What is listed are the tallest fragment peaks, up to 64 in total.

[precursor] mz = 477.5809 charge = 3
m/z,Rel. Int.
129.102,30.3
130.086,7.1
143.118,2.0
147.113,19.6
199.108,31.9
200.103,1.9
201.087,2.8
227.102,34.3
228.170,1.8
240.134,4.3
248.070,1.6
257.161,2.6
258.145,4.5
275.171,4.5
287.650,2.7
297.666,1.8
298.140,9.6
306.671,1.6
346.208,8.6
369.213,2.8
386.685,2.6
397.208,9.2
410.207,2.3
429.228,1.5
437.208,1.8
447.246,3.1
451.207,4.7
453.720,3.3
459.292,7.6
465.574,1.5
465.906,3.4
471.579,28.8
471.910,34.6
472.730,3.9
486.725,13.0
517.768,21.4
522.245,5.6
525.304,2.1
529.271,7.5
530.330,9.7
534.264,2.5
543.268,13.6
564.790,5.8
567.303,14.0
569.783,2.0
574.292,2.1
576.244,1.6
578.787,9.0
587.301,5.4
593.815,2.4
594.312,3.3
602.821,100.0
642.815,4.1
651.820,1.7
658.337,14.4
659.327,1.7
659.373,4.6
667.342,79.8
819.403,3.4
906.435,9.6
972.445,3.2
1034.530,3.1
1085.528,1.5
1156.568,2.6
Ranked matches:
1. PEAVKSC(cam)EALAQK, 99%
PTMs: carbamidomethylation on C7 | Matched intensity: 91% | Bonds covered: 12 of 12
Ion assignments: y1-H2O = 129.10; y1-NH3 = 130.09; y1 = 147.11; a2 = 199.11; AQ internal = 200.10; EA internal = 201.09; b2 = 227.10; VK internal = 228.17; SC(cam) internal = 248.07; y2-H2O = 257.16; y2-NH3 = 258.15; y2 = 275.17; b6-H2O^2 = 297.67; b3 = 298.14; b6^2 = 306.67; y3 = 346.21; a4 = 369.21; b7^2 = 386.69; b4 = 397.21; y7^2 = 410.21; b8^2 = 451.21; y8^2 = 453.72; y4 = 459.29; precursor-H2O^3 = 471.58; precursor-NH3^3 = 471.91; b9^2 = 486.73; y9^2 = 517.77; b5 = 525.30; y5 = 530.33; b10-H2O^2 = 534.26; b10^2 = 543.27; y10^2 = 567.30; b11-H2O^2 = 569.78; b11^2 = 578.79; y11-H2O^2 = 593.82; y11-NH3^2 = 594.31; y11^2 = 602.82; b12^2 = 642.82; y12-H2O^2 = 658.34; y6 = 659.37; y12^2 = 667.34; y7 = 819.40; y8 = 906.44; b9 = 972.45; y9 = 1034.53; b10 = 1085.53; b11 = 1156.57

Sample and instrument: Sample details: run type: standard. Fragmentation used: HCD. The peptides are synthetic standards.